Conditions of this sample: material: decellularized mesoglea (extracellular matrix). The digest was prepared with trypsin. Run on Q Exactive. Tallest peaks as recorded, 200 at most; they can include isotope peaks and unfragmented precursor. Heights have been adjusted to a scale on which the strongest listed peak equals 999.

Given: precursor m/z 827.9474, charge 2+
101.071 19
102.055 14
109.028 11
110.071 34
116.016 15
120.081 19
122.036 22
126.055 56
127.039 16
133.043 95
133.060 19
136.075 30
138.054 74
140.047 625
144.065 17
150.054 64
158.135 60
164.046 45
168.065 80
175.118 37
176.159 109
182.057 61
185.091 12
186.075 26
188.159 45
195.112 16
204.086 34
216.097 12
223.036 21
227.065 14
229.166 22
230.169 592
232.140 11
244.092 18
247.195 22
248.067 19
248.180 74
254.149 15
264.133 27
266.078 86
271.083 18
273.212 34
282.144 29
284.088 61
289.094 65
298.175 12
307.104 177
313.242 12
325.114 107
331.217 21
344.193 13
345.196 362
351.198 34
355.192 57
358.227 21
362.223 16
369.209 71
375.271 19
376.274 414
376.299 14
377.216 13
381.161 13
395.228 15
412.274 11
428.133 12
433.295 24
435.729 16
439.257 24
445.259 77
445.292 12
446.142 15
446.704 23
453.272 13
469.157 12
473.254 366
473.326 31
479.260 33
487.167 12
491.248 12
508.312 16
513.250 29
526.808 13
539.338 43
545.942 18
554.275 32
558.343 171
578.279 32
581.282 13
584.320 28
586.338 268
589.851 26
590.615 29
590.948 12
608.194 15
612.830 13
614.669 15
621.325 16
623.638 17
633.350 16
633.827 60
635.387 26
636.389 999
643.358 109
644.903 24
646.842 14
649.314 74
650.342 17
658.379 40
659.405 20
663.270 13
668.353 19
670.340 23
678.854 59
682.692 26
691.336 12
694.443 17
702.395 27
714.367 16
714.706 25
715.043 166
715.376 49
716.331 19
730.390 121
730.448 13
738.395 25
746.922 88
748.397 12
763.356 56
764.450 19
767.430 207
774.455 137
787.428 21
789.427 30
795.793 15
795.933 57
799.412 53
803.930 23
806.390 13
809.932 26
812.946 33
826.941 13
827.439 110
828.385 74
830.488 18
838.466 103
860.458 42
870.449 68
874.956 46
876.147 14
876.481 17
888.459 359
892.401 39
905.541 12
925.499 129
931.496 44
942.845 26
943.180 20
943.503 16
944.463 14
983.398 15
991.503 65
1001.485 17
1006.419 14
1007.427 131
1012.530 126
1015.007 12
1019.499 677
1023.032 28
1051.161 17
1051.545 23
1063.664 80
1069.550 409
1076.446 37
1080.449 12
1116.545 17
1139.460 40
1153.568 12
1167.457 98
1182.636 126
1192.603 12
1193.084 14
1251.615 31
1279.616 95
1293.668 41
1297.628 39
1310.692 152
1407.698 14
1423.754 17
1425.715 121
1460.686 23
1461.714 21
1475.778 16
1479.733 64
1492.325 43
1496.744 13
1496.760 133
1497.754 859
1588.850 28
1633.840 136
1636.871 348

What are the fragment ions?
376.274 y1+, 539.338 y2+, 636.389 y3+, 767.430 y4+, 838.466 y5+, 925.499 y6+, 1012.530 y7+, 1069.550 y8+, 1182.636 y9+, 1310.692 y10+, 345.196 b1+, 473.254 b2+, 586.338 b3+, 643.358 b4+, 730.390 b5+, 888.459 b7+, 1019.499 b8+, 1116.545 b9+, 1279.616 b10+, 1051.545 y8-H2O+, 1293.668 y10-NH3+, 646.842 y10-H2O++, 799.412 b6-H2O+, 870.449 b7-H2O+, 1001.485 b8-H2O+, 445.259 a2+, 558.343 a3+, 702.395 a5+, 991.503 a8+, 1251.615 a10+, 101.071 immonium Q, 136.075 immonium Y, 230.169 intact tag

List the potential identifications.
[+229.1629]-DQIGSSAMPYK[+229.1629] (99%)

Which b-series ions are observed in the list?
b1, b2, b3, b4, b5, b7, b8, b9 and b10.

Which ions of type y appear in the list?
y1, y2, y3, y4, y5, y6, y7, y8, y9 and y10.

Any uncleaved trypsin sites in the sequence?
Count: 0.

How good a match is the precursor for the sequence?
Calculated m/z: 827.9474; error: 0.0 ppm.